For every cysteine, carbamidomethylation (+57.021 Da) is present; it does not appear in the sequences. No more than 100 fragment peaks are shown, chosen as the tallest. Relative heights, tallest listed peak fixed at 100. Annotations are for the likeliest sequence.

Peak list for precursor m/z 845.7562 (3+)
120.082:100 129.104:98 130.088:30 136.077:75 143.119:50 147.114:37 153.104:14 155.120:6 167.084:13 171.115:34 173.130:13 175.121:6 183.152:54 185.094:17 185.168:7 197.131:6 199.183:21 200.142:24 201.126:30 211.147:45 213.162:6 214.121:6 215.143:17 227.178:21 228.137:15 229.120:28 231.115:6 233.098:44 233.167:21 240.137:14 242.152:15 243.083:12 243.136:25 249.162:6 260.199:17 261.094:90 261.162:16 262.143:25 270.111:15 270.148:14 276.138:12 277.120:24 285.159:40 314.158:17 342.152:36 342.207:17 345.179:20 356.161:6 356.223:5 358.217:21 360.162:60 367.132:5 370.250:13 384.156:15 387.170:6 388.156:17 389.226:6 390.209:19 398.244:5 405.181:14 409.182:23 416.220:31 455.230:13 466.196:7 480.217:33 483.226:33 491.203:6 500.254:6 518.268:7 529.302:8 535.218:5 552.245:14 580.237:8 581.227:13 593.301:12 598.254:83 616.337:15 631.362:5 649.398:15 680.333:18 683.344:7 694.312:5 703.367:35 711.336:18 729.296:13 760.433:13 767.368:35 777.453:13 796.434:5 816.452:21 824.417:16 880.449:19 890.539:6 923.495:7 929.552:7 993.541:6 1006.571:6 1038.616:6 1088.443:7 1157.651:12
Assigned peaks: 147.114 is y1+, 262.143 is y2+, 409.182 is y3+, 480.217 is y4+, 593.301 is y5+, 680.333 is y6+, 767.368 is y7+, 880.449 is y8+, 993.541 is y9+, 261.094 is b2+, 360.162 is b3+, 491.203 is b4+, 1088.443 is b10+, 129.104 is y1-H2O+, 130.088 is y1-NH3+, 345.179 is y3-CH4SO+, 416.220 is y4-CH4SO+, 529.302 is y5-CH4SO+, 616.337 is y6-CH4SO+, 703.367 is y7-CH4SO+, 816.452 is y8-CH4SO+, 929.552 is y9-CH4SO+, 1157.651 is y11-CH4SO+, 243.083 is b2-H2O+, 342.152 is b3-H2O+, 233.098 is a2+, 824.417 is precursor-CH4SO+++, 270.111 is int. PGD, 342.207 is int. DII, 356.223 is int. ELI, 384.156 is int. PGDN, 483.226 is int. PGDNV, 598.254 is int. PGDNVD
Hits:
* EMVMPGDNVDIIVELISSIAM[Oxidation]DK (99%)
Modified residues: oxidation on M21 | Chemical formula: C108H183N25O38S3 | Calculated mass: 2534.2318 Da | Neutral mass: 2534.247 Da | Residues the ladder does not order: E1-M2, P5-D10, I11-E14

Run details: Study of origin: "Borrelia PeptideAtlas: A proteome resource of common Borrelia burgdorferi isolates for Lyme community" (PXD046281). Sample species: Borreliella burgdorferi. Experimental condition: strain: B31; time: stationary phase; method: Q Exactive.